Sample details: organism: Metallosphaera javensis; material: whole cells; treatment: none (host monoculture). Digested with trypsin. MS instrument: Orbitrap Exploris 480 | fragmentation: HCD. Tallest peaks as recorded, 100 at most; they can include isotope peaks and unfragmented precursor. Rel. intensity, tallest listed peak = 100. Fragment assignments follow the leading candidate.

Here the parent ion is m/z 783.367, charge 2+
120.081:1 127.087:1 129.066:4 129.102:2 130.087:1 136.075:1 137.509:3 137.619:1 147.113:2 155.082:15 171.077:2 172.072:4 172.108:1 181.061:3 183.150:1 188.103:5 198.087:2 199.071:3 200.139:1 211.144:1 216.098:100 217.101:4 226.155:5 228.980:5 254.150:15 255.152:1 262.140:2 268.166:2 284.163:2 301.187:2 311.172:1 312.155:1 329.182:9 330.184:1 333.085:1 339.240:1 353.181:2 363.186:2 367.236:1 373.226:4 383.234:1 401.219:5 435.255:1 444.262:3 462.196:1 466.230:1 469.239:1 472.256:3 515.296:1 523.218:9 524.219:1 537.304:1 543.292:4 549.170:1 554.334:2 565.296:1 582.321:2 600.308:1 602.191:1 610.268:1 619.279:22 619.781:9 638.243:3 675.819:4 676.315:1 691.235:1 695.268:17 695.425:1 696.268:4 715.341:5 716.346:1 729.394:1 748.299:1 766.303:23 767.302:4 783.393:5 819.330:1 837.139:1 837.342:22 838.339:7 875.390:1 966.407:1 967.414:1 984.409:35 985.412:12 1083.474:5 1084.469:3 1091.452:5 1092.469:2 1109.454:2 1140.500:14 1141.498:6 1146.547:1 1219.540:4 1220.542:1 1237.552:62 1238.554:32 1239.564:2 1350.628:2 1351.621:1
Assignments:
m/z 120.08: F immonium
m/z 127.09: PG-CO internal
m/z 129.07: AG internal
m/z 129.10: y(1)-H2O
m/z 130.09: y(1)-NH3
m/z 147.11: y(1)
m/z 155.08: PG internal
m/z 183.15: LP-CO internal
m/z 188.10: a(2)
m/z 198.09: b(2)-H2O
m/z 199.07: b(2)-NH3
m/z 211.14: LP internal
m/z 216.10: b(2)
m/z 217.10: b(2) M+1
m/z 254.15: PGV internal
m/z 255.15: PGV internal M+1
m/z 262.14: y(2)
m/z 268.17: LPG internal
m/z 301.19: a(3)
m/z 311.17: b(3)-H2O
m/z 312.16: b(3)-NH3
m/z 329.18: b(3)
m/z 330.18: b(3) M+1
m/z 333.09: GDC[Carbamidomethyl] internal
m/z 363.19: y(3)
m/z 367.24: LPGV internal
m/z 401.22: PGVF internal
m/z 466.23: b(5)-NH3
m/z 472.26: PGVFA internal
m/z 523.22: y(4)
m/z 524.22: y(4) M+1
m/z 543.29: PGVFAA internal
m/z 565.30: b(6)-NH3
m/z 582.32: b(6)
m/z 610.27: y(12)-H2O²⁺
m/z 619.28: y(12)²⁺
m/z 619.78: y(12)²⁺ M+1
m/z 638.24: y(5)
m/z 675.82: y(13)²⁺
m/z 676.32: y(13)²⁺ M+1
m/z 695.27: y(6)
m/z 696.27: y(6) M+1
m/z 729.39: b(7)
m/z 748.30: y(7)-H2O
m/z 766.30: y(7)
m/z 767.30: y(7) M+1
m/z 819.33: y(8)-H2O
m/z 837.34: y(8)
m/z 838.34: y(8) M+1
m/z 966.41: y(9)-H2O
m/z 967.41: y(9)-H2O M+1
m/z 984.41: y(9)
m/z 985.41: y(9) M+1
m/z 1083.47: y(10)
m/z 1084.47: y(10) M+1
m/z 1140.50: y(11)
m/z 1141.50: y(11) M+1
m/z 1219.54: y(12)-H2O
m/z 1220.54: y(12)-H2O M+1
m/z 1237.55: y(12)
m/z 1238.55: y(12) M+1
m/z 1239.56: y(12) M+2
m/z 1350.63: y(13)
m/z 1351.62: y(13) M+1
Leading candidate: TNLPGVFAAGDC[Carbamidomethyl]TN[Deamidated]K
Confidence: near certain, 99%
Modifications: carbamidomethylation on C12 and deamidation on N14; Molecular formula: C66H104N18O24S; Monoisotopic mass: 1564.7192 Da; Backbone bonds with an ion: 13 of 14; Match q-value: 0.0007; Stretches of unproven order: T1-N2